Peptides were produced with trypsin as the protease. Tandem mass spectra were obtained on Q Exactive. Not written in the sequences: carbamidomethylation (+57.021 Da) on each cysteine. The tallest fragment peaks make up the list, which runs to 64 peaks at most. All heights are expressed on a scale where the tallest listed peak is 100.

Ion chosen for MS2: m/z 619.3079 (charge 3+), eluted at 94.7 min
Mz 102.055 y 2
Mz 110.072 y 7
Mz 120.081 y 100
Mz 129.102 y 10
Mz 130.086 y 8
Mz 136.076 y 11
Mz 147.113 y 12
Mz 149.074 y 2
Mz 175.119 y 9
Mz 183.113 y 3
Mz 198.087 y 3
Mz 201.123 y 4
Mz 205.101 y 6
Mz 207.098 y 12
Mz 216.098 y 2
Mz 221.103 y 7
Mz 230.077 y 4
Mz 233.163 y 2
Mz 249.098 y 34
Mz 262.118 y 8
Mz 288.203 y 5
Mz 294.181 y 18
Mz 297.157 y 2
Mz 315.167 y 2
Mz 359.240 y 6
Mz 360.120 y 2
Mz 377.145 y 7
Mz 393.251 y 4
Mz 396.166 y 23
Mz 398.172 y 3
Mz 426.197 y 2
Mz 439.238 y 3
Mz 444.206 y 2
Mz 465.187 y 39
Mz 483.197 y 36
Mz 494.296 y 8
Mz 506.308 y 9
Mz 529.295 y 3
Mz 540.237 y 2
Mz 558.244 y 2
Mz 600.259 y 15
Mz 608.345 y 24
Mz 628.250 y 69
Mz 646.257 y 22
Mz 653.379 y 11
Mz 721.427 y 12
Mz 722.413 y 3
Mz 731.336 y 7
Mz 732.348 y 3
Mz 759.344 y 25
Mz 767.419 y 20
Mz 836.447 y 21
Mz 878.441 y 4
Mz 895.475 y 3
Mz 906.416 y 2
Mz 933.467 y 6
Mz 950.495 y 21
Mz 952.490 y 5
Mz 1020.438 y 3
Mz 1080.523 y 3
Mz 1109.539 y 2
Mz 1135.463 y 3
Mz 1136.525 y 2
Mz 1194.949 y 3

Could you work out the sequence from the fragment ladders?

The neutral mass of the precursor (m/z 619.3079, 3+) is 1854.902 Da.

Starting from water plus a proton (19.018), the y series reads from the C-terminus:
y1 147.113: +128.095 = K
y2 294.181: +147.068 = F
y3 393.251: +99.070 = V
y4 494.296: +101.045 = T
y5 608.345: +114.049 = N
y6 721.427: +113.082 = L/I
y7 836.447: +115.020 = D
y8 950.495: +114.048 = N
From the final y ion to the whole peptide (MH+): 905.41 = residues left unassigned

Reading the b ions from the N-terminus, with a proton (1.007) as the start:
b2 249.098: +248.091 = a gap, perhaps M(+15.99) + T
b3 396.166: +147.068 = F
b4 483.197: +87.031 = S
b5 646.257: +163.060 = Y
b6 759.344: +113.087 = L/I
b7 906.416: +147.072 = F

So far the sequence reads <248.091>FSYLFNDLNTVFK, with masses in place of the unread parts. Any L could be I.

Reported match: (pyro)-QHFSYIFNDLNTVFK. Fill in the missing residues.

Gap 248.091 -> (pyro)-QH (248.091)
The peptide's calculated mass is 1854.894 Da.

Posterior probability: 99%
Annotated peaks: imm(H) 110.072, imm(F) 120.081, y1-H2O 129.102, y1-NH3 130.086, imm(Y) 136.076, y1 147.113, int TV-H2O 183.113, int NT-H2O 198.087, int TV 201.123, int NT 216.098, a2 221.103, int ND 230.077, b2 249.098, int FN 262.118, y2 294.181, int NTV-H2O 297.157, int NTV 315.167, int FND 377.145, y3 393.251, b3 396.166, int FSY 398.172, int DLNT 444.206, b4-H2O 465.187, b4 483.197, y4 494.296, y5 608.345, b5-H2O 628.250, b5 646.257, y6 721.427, b6 759.344, y7 836.447, b7 906.416, y8-NH3 933.467, y8 950.495, b8 1020.438, y9-NH3 1080.523, b9 1135.463